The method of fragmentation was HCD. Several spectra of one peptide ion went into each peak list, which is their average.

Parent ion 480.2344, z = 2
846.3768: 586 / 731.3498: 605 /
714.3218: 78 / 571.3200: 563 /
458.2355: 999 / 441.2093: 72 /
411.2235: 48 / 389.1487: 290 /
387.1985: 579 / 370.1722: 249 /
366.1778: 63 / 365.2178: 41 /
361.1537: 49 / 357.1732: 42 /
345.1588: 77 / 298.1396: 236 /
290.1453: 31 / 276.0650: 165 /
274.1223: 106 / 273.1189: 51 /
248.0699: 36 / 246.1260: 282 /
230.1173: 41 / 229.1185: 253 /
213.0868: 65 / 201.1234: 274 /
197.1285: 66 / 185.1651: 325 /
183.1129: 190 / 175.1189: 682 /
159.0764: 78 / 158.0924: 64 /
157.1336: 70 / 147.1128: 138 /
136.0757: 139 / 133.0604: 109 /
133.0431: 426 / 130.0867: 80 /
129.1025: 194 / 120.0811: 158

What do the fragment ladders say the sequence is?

Precursor m/z = 480.2344, charge = 2+, neutral mass = 958.454 Da.

y ions: C-terminus first, starting mass water plus a proton (19.018):
y1 175.1189: +156.1011 = R
y2 290.1453: +115.0264 = D
y3 387.1985: +97.0532 = P
y4 458.2355: +71.0370 = A
y5 571.3200: +113.0845 = L/I
y 731.3498: +160.0298 = a gap consistent with C + G
y 846.3768: +115.0270 = D
From the last y ion to the intact peptide (MH+): 113.08 = L/I

b ladder, read from the N-terminal end, beginning with a proton (1.007):
b2 229.1185: +228.1112 = a gap consistent with D + L/I, or E + V, or M + P
b 389.1487: +160.0302 = a gap consistent with C + G

Putting the steps together: LD(160.0302 Da)LAPDR. This is not a full sequence. Mass does not tell L from I, so L stands for either.

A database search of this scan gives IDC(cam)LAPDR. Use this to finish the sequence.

160.0302 = C(cam) (calculated 160.031)
Whole peptide: calculated 958.454 Da, measured 958.454.

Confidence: high, 99%
Peak assignments:
133.0431 imm C(cam)
158.0924 y1-17
175.1189 y1
201.1234 a2
213.0868 int PD
229.1185 b2
230.1173 b2 13C
246.1260 int C(cam)L-28
248.0699 int DC(cam)-28
273.1189 y2-17
274.1223 int C(cam)L
276.0650 int DC(cam)
290.1453 y2
345.1588 int C(cam)LA
357.1732 y6-18^2+
361.1537 a3
366.1778 y6^2+
370.1722 y3-17
387.1985 y3
389.1487 b3
441.2093 y4-17
458.2355 y4
571.3200 y5
714.3218 y6-17
731.3498 y6
846.3768 y7